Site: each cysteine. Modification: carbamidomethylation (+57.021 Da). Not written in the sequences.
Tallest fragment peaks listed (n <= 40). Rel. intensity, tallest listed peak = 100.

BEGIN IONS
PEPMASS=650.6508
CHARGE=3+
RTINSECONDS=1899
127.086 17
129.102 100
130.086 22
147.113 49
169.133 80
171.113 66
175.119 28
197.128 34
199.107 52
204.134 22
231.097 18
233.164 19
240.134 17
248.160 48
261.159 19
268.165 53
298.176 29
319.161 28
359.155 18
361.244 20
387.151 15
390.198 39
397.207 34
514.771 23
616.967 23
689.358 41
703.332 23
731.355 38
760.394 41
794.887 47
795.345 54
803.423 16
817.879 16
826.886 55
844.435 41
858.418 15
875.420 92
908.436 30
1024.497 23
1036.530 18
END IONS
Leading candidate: TPVTEQEEKLGM[+15.9949]DDLTK - 99%
Modified residues: oxidation on M12 | Chemical formula: C81H136N20O33S | Calculated monoisotopic mass: 1948.9299 Da | Measured neutral mass: 1948.931 Da | Order not fixed by the main ion series: T4-E8, L10-D14
Peaks accounted for: 147.113 -> y1 | 248.160 -> y2 | 361.244 -> y3 | 908.436 -> y8 | 1036.530 -> y9 | 826.886 -> y14++ | 616.967 -> y16+++ | 199.107 -> b2 | 298.176 -> b3 | 129.102 -> y1-H2O | 130.086 -> y1-NH3 | 731.355 -> y7-CH4SO | 844.435 -> y8-CH4SO | 703.332 -> y12-NH3++ | 794.887 -> y14-CH4SO++ | 817.879 -> y14-H2O++ | 1024.497 -> b9-H2O | 171.113 -> a2 | 359.155 -> int TEQ | 387.151 -> int EQE

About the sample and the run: The analysed material came from Homo sapiens. Proteolytic enzyme: trypsin. Fragmentation mode: HCD.